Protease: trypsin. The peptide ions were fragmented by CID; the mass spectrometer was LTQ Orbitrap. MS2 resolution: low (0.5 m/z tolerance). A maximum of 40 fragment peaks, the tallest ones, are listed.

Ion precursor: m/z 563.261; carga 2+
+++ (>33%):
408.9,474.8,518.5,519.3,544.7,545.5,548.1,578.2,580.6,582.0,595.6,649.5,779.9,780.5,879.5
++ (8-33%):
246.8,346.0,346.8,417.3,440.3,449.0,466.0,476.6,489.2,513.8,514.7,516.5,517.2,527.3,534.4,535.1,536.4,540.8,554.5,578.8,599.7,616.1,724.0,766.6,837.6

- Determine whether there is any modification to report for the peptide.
  Yes, the peptide carries propionamide on C7.

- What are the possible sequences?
  FVVMAGC[Propionamide]DGR
Match confidence: 99%

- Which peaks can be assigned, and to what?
  879.5	y8
649.5	y6
578.2	y5
780.5	y7
548.1	b5
346.0	b3
440.3	y8++
554.5	prec-H2O++

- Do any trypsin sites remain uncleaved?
  No missed cleavages.

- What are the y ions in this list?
  y5, y6, y7 and y8.